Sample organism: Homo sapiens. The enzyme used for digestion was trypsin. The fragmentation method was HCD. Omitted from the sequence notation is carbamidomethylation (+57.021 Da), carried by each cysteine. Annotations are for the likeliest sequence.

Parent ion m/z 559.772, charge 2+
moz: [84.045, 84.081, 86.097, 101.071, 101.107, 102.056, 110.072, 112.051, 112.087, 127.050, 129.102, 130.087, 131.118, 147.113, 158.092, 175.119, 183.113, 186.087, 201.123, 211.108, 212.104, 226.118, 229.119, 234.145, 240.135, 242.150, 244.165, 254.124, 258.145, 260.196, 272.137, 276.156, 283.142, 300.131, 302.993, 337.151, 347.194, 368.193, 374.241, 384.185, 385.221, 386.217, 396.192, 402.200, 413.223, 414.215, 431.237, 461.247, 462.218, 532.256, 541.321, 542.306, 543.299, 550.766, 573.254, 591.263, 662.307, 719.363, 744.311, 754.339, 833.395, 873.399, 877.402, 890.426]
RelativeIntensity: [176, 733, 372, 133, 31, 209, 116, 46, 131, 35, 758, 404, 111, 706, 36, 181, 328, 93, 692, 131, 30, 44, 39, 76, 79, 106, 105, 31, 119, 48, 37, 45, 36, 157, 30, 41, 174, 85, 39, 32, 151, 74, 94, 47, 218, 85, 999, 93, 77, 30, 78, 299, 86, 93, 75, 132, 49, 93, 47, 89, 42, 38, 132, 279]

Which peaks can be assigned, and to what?
y1 at 147.113, y2 at 276.156, y3 at 347.194, y4 at 462.218, y5 at 591.263, y6 at 719.363, y7 at 833.395, y8 at 890.426, b2 at 229.119, y1-18 at 129.102, y1-17 at 130.087, y5-18 at 573.254, y8-17 at 873.399, b2-18 at 211.108, b7-18 at 754.339, a1 at 102.056, a2 at 201.123, a3 at 258.145, parent-18^2 at 550.766, immonium E-18 at 84.045, immonium K-17 at 84.081, immonium K at 101.107

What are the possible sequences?
EVGNKEDAEK
Match confidence: 99%

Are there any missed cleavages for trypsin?
Missed after K5; count 1.

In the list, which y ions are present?
y1, y2, y3, y4, y5, y6, y7 and y8.